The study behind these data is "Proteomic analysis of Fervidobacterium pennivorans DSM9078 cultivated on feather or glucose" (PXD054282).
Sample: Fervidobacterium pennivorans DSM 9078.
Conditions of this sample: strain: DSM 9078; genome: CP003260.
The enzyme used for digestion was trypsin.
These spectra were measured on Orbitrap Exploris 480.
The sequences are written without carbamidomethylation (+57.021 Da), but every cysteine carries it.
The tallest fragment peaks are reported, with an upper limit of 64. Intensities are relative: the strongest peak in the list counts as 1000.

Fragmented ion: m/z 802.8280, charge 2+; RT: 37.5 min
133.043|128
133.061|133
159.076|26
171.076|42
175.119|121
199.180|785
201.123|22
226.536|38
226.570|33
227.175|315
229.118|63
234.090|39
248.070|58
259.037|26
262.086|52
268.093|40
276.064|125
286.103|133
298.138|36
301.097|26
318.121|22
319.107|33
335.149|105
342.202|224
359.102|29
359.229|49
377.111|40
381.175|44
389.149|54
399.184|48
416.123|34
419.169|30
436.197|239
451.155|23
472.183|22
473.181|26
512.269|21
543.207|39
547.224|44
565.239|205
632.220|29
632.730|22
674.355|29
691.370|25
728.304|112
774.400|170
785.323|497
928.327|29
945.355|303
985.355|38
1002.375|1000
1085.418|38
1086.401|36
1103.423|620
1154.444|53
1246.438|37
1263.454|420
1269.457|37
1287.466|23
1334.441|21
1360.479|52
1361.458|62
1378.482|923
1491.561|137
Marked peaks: {"175.119": "y1+", "335.149": "y2+", "436.197": "y3+", "565.239": "y4+", "728.304": "y5+", "785.323": "y6+", "945.355": "y7+", "473.181": "y7++", "1002.375": "y8+", "1103.423": "y9+", "1263.454": "y10+", "1378.482": "y11+", "1491.561": "y12+", "227.175": "b2+", "342.202": "b3+", "318.121": "y2-NH3+", "419.169": "y3-NH3+", "547.224": "y4-H2O+", "928.327": "y7-NH3+", "985.355": "y8-NH3+", "1085.418": "y9-H2O+", "1086.401": "y9-NH3+", "543.207": "y9-H2O++", "1246.438": "y10-NH3+", "1360.479": "y11-H2O+", "1361.458": "y11-NH3+", "199.180": "a2+", "159.076": "internal TG", "201.123": "internal LD-CO", "229.118": "internal LD", "234.090": "internal CT-CO", "248.070": "internal DC-CO", "262.086": "internal CT", "276.064": "internal DC", "301.097": "internal CTG-H2O", "319.107": "internal CTG", "359.102": "internal DCT-H2O", "377.111": "internal DCT", "389.149": "internal LDC", "133.043": "C(cam) immonium"}
Putative peptide: ILDCTGCGYETCR (firm, 99%)
PTMs: only the fixed ones
Calculated mass: 1603.6429 Da
Error: -0.9 ppm
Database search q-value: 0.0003
Measured neutral mass: 1603.641 Da
Order taken from the database: none